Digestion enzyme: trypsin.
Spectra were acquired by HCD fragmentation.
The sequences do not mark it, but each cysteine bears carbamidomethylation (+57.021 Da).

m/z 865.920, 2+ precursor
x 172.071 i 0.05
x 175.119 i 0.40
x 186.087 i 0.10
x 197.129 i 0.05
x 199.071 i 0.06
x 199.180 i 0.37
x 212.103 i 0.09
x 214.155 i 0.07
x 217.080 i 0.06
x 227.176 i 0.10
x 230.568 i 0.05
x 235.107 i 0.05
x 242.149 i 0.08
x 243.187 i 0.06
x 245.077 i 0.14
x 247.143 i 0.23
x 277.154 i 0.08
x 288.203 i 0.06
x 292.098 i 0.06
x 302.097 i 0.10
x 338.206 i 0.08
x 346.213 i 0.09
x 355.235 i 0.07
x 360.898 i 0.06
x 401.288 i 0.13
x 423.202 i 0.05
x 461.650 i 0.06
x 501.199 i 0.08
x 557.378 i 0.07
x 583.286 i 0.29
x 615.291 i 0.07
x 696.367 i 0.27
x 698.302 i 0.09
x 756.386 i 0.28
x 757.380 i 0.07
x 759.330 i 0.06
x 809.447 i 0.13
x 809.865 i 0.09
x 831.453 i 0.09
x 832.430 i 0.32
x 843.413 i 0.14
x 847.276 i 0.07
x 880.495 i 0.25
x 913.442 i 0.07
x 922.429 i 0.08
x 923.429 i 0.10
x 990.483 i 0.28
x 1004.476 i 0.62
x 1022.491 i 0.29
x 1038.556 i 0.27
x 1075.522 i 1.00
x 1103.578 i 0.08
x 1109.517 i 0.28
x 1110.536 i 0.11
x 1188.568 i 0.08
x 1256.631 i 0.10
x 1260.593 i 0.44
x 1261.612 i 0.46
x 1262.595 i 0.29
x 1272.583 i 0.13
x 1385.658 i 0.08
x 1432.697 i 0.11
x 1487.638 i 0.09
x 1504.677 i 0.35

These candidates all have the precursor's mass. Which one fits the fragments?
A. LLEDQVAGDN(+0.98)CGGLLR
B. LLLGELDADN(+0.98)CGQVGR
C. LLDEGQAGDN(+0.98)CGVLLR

C fits best. Count the b and y ions that match: 6 for A, 4 for B and 10 for C.

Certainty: fairly high, 95%
Peak labels: 1075.522 y10, 1004.476 y9, 1260.593 y12, 175.119 y1, 199.180 a2, 1504.677 y14, 832.430 y7, 401.288 y3, 227.176 b2, 302.097 int(DEG), 1487.638 y14-NH3, 557.378 y5, 288.203 y2